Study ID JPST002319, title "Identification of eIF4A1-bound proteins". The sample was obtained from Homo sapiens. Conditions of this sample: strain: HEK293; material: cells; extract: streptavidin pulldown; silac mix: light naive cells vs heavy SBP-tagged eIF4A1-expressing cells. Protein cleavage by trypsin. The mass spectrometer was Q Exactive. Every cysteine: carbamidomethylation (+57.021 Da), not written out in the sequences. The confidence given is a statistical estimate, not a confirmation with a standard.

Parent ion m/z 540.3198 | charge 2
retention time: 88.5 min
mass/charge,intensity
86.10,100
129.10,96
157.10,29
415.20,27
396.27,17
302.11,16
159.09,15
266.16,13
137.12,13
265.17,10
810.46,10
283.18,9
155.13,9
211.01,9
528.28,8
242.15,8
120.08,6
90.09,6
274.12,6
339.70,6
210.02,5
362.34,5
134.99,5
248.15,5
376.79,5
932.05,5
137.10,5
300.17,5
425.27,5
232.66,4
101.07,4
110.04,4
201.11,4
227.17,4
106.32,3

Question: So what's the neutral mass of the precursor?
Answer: The m/z less the proton mass (1.00728), all multiplied by 2, is 1078.625 Da.

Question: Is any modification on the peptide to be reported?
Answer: Yes, the peptide has a heavy SILAC label on K9.

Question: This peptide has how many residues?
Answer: The peptide is 9 residues long.

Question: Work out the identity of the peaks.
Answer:
155.13 → y1 +K[Label:13C(6)15N(2)]
283.18 → y2 +Q
396.27 → y3 +I
810.46 → y6 +DWL
157.10 → b2 +GV
137.12 → y1-H2O
265.17 → y2-H2O
266.16 → y2-NH3
339.70 → y5-NH3++
129.10 → a2
227.17 → internal LI
242.15 → internal IQ
300.17 → internal WL
302.11 → internal DW
415.20 → internal LDW
528.28 → internal LDWL
86.10 → imm L/I
101.07 → imm Q
159.09 → imm W

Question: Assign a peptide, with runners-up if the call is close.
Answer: GVLDWLIQK[Label:13C(6)15N(2)]
Certainty: high